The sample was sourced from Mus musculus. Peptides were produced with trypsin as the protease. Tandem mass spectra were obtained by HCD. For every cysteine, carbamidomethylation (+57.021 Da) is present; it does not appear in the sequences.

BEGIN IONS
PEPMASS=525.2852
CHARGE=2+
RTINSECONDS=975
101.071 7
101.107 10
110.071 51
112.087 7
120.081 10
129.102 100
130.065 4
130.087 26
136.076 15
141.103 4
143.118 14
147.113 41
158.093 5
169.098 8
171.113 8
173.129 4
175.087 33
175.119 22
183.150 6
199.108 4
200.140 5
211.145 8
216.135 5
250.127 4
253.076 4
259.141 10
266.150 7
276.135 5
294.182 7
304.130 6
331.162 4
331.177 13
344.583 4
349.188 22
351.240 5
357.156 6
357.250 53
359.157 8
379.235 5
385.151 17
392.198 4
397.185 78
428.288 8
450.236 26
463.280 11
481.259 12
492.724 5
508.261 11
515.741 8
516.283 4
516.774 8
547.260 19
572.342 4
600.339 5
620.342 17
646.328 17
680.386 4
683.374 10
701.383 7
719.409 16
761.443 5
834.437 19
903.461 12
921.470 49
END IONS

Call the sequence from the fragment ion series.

The precursor sits at m/z 525.2852 with charge 2+, so the neutral mass is 1048.556 Da.

y series read C-terminus first; origin at water plus a proton (19.018):
y1 147.113: +128.095 = K
y 349.188: +202.075 = possibly A + M, or D + S
y 450.236: +101.048 = T
y 620.342: +170.106 = possibly A + V, or G + L/I
y 719.409: +99.067 = V
y 834.437: +115.028 = D
y 921.470: +87.033 = S
Delta (MH+ - last y): 128.09 = K

Here is the b series, read from the N-terminus and starting from a proton (1.007):
b2 216.135: +215.128 = possibly K + S
b3 331.162: +115.027 = D
b 600.339: +269.177 = possibly L/I + R
b 701.383: +101.044 = T
b 903.461: +202.078 = possibly A + M, or D + S, or T + T
Beyond the last b ion, up to the whole peptide (MH+, less water): 128.09 = K

Result: KSDV{170.106}T{202.078}K, incomplete where a mass is shown.

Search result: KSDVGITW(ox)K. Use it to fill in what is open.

170.106 = GI (calculated 170.106)
202.078 = W(ox) (calculated 202.074)
Total: 1048.555 Da calculated, 1048.556 Da from the precursor.

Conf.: 90%
Peak assignments: 147.113 is y(1) | 349.188 is y(2) | 450.236 is y(3) | 620.342 is y(5) | 719.409 is y(6) | 834.437 is y(7) | 921.470 is y(8) | 216.135 is b(2) | 331.162 is b(3) | 600.339 is b(6) | 701.383 is b(7) | 903.461 is b(8) | 129.102 is y(1)-H2O | 130.087 is y(1)-NH3 | 331.177 is y(2)-H2O | 199.108 is b(2)-NH3 | 683.374 is b(7)-H2O | 101.107 is a(1) | 572.342 is a(6) | 516.283 is precursor-H2O 2+ | 516.774 is precursor-NH3 2+ | 359.157 is int SDVG